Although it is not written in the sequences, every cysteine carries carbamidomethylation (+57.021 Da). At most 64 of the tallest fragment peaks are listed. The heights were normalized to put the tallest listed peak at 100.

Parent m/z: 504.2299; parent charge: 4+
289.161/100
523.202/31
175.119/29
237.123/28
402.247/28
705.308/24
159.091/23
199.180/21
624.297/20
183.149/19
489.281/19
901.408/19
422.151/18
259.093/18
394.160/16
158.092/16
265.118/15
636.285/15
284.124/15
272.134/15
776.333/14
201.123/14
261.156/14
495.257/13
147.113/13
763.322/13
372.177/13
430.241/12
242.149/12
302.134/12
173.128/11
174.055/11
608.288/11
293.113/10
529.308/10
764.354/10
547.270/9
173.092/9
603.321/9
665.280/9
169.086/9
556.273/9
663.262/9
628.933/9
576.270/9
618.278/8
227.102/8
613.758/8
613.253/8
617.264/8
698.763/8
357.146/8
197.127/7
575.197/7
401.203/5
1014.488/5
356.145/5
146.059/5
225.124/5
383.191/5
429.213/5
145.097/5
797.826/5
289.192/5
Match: IQEGKEPEEFWNSLGGR, carrying a calcium ion in place of two protons (+37.947 Da) at an undetermined site
Assignment confidence: strong, 90%
Other possibilities: none
From protein: Scinderin (Scin, Q60604); Organism: Mus musculus
Assigned peaks: 158.092 (y1-NH3+), 159.091 (imm. W), 175.119 (y1+), 225.124 (b2-NH3+), 242.149 (b2+), 272.134 (y3-NH3+), 289.161 (y3+), 383.191 (b7-NH3++), 402.247 (y4+), 489.281 (y5+), 603.321 (y6+), 613.253 (b10++), 613.758 (b10++ 13C), 665.280 (y11++), 763.322 (b12++), 797.826 (b13-H2O++)

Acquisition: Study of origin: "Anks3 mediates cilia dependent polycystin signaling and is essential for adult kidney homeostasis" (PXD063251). Origin (species): Mus musculus. Enzymatic digestion was performed using trypsin. Instrument | Q Exactive Plus.